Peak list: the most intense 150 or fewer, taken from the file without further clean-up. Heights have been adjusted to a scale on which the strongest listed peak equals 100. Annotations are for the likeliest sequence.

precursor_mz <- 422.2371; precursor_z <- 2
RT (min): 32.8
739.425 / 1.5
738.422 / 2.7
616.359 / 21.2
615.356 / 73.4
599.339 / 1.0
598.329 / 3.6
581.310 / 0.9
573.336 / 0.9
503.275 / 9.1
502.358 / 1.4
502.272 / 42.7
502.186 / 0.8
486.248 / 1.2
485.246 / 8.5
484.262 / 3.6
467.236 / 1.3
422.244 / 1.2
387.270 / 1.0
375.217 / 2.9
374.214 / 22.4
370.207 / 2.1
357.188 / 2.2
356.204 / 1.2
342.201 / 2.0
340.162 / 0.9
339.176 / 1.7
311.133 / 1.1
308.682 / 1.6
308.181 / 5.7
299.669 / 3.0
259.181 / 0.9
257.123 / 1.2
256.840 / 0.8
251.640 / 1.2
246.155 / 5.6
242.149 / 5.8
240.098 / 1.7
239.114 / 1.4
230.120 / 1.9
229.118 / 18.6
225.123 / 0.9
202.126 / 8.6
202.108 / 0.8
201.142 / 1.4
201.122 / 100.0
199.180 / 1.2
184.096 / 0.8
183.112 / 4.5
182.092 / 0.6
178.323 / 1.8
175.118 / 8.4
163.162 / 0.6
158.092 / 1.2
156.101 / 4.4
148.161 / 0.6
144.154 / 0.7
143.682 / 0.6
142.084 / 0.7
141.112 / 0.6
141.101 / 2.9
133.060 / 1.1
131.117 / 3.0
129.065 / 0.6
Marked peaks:
y1 175.118
y2 246.155
y3 374.214
y4 502.272
y4++ 251.640
y5 615.356
y5++ 308.181
b2 229.118
b3 342.201
y1-NH3 158.092
y3-H2O 356.204
y3-NH3 357.188
y4-H2O 484.262
y4-NH3 485.246
y5-NH3++ 299.669
a2 201.122
int. LQ 242.149
int. QQ 257.123
int. LQQ 370.207
a2 iso1 202.126
b2 iso1 230.120
y5++ iso1 308.682
y3 iso1 375.217
y4-NH3 iso1 486.248
y4 iso1 503.275
y5 iso1 616.359
Peptide call: DILQQAR (prob. 99%)
PTMs: none
Bonds covered: 5 of 6
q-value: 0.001
Measured neutral mass: 842.460 Da
Order taken from the database: D1-I2

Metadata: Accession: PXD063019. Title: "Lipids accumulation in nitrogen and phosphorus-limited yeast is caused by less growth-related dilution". Species in the dataset: Yarrowia lipolytica and Rhodotorula toruloides. The protease here was trypsin. Fragmentation was done with HCD.